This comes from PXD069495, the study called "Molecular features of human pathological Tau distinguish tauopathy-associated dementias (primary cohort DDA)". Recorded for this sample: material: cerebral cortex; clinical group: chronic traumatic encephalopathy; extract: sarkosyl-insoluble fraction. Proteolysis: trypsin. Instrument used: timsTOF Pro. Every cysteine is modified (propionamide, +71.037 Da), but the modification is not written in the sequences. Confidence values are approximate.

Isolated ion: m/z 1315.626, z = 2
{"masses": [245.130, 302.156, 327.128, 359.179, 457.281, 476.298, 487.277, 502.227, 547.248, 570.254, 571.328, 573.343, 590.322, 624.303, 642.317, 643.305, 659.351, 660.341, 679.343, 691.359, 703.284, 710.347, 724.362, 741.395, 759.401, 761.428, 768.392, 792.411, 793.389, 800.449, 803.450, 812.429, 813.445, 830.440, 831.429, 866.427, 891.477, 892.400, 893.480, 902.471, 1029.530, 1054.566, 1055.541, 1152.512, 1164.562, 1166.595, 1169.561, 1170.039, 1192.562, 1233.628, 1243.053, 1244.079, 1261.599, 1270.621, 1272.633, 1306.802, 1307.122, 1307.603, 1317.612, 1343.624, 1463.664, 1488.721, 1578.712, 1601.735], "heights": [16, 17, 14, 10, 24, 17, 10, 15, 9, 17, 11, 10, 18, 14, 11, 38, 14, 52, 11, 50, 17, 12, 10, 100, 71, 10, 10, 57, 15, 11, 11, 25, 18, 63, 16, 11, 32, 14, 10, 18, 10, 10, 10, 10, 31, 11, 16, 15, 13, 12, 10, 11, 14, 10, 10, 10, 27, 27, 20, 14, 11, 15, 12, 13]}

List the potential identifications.
TSNPFLVAAQDSETDYVTTDNLTK, very high, 99%

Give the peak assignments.
internal PF = 245.130, y4-H2O = 457.281, b5 = 547.248, y5 = 590.322, b6-H2O = 642.317, b6-NH3 = 643.305, b6 = 660.341, y6 = 691.359, b7-H2O = 741.395, b7 = 759.401, y7 = 792.411, b8-H2O = 812.429, b8 = 830.440, y8 = 891.477, y16-NH3++ = 892.400, b10 = 1029.530, y21++ = 1164.562, y10 = 1169.561, y11 = 1270.621, precursor-NH3++ = 1307.122, b13-NH3 = 1343.624, y14 = 1601.735

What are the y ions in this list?
y5, y6, y7, y8, y10, y11, y14 and y21.

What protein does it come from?
Reticulon-4 (RTN4, Q9NQC3), residues 514 to 537.

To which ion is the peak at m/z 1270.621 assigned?
m/z: 1270.621 | Ion: y11 | Description: the last 11 residues (TDYVTTDNLTK), charge 1+

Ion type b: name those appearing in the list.
b5, b6, b7, b8 and b10.